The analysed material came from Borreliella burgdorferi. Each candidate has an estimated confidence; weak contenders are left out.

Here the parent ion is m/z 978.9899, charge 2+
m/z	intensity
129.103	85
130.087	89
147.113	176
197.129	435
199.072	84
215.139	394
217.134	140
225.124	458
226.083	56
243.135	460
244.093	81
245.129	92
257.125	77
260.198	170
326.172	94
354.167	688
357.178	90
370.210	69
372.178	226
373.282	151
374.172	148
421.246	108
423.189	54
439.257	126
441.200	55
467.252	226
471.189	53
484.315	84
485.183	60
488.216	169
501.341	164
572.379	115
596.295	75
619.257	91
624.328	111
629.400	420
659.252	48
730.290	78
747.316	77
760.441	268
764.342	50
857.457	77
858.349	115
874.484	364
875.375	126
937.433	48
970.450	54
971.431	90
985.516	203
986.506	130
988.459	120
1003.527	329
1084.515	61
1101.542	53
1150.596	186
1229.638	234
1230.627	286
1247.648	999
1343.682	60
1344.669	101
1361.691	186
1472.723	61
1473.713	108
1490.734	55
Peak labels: 147.113: y1 +K, 260.198: y2 +L, 373.282: y3 +L, 501.341: y4 +Q, 572.379: y5 +A, 629.400: y6 +G, 760.441: y7 +M, 874.484: y8 +N, 1003.527: y9 +E, 1150.596: y10 +F, 1247.648: y11 +P, 624.328: y11++, 1361.691: y12 +N, 1490.734: y13 +E, 225.124: b2 +(-18.01)-EI, 354.167: b3 +E, 467.252: b4 +L, 596.295: b5 +E, 129.103: y1-H2O, 130.087: y1-NH3, 484.315: y4-NH3, 857.457: y8-NH3, 985.516: y9-H2O, 986.506: y9-NH3, 1229.638: y11-H2O, 1230.627: y11-NH3, 1343.682: y12-H2O, 1344.669: y12-NH3, 1472.723: y13-H2O, 1473.713: y13-NH3, 937.433: b8-NH3, 197.129: a2, 326.172: a3, 439.257: a4, 215.139: int. IE-CO, 217.134: int. PF-CO, 226.083: int. EN-H2O, 243.135: int. IE, 244.093: int. EN, 245.129: int. PF, 257.125: int. GAQ, 357.178: int. LEN, 370.210: int. GAQL, 372.178: int. ELE, 374.172: int. PFE, 488.216: int. ENPF, 619.257: int. PFENM
Ranking:
#1 (-18.01)-EIELENPFENMGAQLLK 99%
Precursor neutral mass: 1955.965 Da
Residues whose order the peaks leave open: E1-I2